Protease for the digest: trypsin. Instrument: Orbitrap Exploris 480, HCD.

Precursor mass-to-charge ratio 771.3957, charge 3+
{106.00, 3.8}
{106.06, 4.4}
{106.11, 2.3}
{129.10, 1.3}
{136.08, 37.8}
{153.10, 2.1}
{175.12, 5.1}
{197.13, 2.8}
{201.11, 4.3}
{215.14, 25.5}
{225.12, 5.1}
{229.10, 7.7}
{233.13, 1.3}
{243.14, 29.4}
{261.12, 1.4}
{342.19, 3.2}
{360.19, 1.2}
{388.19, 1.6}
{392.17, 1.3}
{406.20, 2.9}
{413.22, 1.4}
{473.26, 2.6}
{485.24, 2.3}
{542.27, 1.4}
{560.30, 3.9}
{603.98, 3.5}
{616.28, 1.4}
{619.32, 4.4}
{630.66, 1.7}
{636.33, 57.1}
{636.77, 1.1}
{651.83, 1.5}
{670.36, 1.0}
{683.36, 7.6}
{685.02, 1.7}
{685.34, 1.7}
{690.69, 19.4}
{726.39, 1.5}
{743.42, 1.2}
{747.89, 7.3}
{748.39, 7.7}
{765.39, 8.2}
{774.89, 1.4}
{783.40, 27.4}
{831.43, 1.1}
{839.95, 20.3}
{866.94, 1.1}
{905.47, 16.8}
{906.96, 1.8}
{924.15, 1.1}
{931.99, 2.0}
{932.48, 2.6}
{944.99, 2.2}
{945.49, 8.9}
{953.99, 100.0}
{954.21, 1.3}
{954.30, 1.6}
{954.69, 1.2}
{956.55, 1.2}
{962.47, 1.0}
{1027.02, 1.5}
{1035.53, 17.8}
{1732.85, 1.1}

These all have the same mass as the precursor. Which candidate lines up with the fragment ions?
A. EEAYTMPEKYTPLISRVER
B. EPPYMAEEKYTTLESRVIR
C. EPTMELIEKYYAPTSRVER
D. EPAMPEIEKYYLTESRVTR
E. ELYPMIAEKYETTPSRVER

Answer: E
Ion types: b and y; matched: 1 for A, 1 for B, 1 for C, 1 for D and 13 for E.

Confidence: confident
Labelled peaks: [(136.08, "immonium Y"), (175.12, "y1"), (201.11, "PM-CO internal"), (215.14, "a2"), (225.12, "b2-H2O"), (229.10, "PM internal"), (233.13, "YP-CO internal"), (243.14, "b2"), (261.12, "YP internal"), (342.19, "PMI internal"), (388.19, "b3-H2O"), (392.17, "YPM internal"), (406.20, "b3"), (413.22, "PMIA internal"), (473.26, "y8 2+"), (485.24, "b4-H2O"), (542.27, "PMIAE internal"), (616.28, "b5-H2O"), (619.32, "y10 2+"), (636.33, "y16 3+"), (670.36, "PMIAEK internal"), (683.36, "y11 2+"), (690.69, "y17 3+"), (726.39, "y6-NH3"), (743.42, "y6"), (747.89, "y12 2+"), (748.39, "y12 2+ 13C"), (765.39, "precursor-H2O 3+"), (774.89, "y13-NH3 2+"), (783.40, "y13 2+"), (831.43, "y14-NH3 2+"), (839.95, "y14 2+"), (905.47, "y15 2+"), (944.99, "y16-H2O 2+"), (945.49, "y16-NH3 2+"), (953.99, "y16 2+"), (1027.02, "y17-NH3 2+"), (1035.53, "y17 2+")]